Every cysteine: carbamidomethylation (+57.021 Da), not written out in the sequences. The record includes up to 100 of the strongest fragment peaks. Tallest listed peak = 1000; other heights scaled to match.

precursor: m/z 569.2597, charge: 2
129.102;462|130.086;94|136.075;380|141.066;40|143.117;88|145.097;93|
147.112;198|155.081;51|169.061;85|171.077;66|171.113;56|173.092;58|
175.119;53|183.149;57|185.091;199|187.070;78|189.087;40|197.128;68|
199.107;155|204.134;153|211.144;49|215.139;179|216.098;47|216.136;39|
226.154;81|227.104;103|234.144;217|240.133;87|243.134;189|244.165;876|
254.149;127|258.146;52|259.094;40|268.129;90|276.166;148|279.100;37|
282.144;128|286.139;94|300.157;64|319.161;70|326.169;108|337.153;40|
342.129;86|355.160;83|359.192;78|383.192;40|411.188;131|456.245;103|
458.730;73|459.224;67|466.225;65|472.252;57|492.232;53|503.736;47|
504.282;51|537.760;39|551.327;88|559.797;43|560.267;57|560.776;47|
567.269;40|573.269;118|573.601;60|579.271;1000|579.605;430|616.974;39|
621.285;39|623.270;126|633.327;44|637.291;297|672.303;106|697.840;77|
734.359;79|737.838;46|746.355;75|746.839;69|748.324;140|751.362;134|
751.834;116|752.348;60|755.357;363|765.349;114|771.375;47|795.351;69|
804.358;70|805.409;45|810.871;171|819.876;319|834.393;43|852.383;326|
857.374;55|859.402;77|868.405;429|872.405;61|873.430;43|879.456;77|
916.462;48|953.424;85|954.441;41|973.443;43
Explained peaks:
147.112  y1
204.134  y2
319.161  y3
466.225  y4
637.291  y6
765.349  y7
852.383  y8
953.424  y9
185.091  b2
286.139  b3
129.102  y1-H2O
130.086  y1-NH3
748.324  y7-NH3
503.736  y10-H2O++
268.129  b3-H2O
355.160  b4-H2O
258.146  a3
ID: [Acetyl]-AATSQGNFDGK [very strong]
PTMs: acetylation on the N-terminus
Theoretical neutral mass: 1136.5098 Da
Precursor mass error: -4.4 ppm
Matched intensity: 21%
Bonds covered: 8 of 10
Protein: FUN14 domain-containing protein 2 (Fundc2, G3HV88)
Organism: Cricetulus griseus
Observed mass: 1136.505 Da
Order taken from the database: A1-A2, G6-N7

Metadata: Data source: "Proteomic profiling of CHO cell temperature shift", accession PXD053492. Sample source (organism): Cricetulus griseus. The sample: strain: CHO-K1 (monoclonal antibody producing); material: cells; medium: SFM-II; treatment: temperature shift to 31 °C. Proteins were digested with trypsin. Instrument: Orbitrap Eclipse (fragmentation by HCD).